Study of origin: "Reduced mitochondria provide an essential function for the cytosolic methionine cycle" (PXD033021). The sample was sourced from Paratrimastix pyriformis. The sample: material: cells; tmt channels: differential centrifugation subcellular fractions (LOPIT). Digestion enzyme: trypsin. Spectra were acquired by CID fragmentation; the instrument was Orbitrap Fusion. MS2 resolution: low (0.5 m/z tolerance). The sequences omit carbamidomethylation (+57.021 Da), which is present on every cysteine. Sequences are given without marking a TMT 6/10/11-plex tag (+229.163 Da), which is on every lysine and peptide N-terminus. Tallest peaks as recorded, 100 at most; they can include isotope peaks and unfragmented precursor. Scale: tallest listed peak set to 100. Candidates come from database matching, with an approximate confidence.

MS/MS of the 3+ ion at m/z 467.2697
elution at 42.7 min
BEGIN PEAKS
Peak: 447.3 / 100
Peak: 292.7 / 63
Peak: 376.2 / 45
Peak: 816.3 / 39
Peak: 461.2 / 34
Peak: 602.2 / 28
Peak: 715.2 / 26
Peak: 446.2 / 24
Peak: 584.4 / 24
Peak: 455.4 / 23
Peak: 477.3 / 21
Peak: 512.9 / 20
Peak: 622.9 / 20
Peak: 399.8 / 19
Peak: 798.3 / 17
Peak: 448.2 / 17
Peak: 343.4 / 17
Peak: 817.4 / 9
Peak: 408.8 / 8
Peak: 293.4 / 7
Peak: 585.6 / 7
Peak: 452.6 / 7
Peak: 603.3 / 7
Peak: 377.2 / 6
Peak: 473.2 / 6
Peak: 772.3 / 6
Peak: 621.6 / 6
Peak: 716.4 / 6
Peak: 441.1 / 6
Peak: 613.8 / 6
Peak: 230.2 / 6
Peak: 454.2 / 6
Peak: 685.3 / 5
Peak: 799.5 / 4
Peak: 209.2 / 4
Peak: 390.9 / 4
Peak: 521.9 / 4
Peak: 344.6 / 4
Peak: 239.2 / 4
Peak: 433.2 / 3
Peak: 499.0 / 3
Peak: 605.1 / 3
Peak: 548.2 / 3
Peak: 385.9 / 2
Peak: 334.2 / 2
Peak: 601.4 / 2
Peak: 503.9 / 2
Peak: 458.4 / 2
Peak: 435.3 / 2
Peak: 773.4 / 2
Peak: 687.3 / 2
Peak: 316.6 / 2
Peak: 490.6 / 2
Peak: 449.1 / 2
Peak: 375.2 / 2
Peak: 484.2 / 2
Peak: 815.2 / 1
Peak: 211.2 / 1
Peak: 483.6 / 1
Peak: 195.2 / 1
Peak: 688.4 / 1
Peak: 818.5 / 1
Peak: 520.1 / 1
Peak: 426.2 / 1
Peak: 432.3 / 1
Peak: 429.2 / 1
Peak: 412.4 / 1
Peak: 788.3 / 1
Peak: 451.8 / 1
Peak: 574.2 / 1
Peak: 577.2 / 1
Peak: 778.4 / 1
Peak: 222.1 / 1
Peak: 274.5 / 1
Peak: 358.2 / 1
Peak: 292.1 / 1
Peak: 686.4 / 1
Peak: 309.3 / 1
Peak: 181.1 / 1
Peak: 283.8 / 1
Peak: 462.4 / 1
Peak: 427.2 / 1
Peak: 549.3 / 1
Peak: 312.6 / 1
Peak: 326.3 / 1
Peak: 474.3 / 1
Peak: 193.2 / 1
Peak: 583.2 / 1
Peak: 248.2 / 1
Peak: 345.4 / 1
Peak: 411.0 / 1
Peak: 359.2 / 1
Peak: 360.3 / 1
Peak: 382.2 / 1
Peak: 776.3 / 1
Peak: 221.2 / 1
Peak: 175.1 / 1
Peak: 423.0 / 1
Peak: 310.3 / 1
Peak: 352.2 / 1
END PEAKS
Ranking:
1. NEELTHAK (prob. 99%)
Formula: C55[13C]8H104N14[15N]2O19
Calculated mass: 1398.7873 Da
Precursor mass error: -0.0 ppm
Explained intensity: 71%
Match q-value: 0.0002
Protein: Actin-related protein 3 (PAPYR_697, A0ABQ8UU89)
Protein positions: 348-355
Neutral mass: 1398.787 Da
Stretches of unproven order: N1-E2
Ions assigned:
292.7  y3^2
343.4  y4^2
376.2  y1
377.2  y1 M+1
399.8  y5^2 or b5-18^2
408.8  b5^2
447.3  y2
448.2  y2 M+1
455.4  y6-18^2
461.2  precursor-18^3
473.2  b2
474.3  b2 M+1
477.3  b6^2
512.9  b7^2
584.4  y3
602.2  b3
603.3  b3 M+1
715.2  b4
716.4  b4 M+1
798.3  b5-18 or y5
816.3  b5
817.4  b5 M+1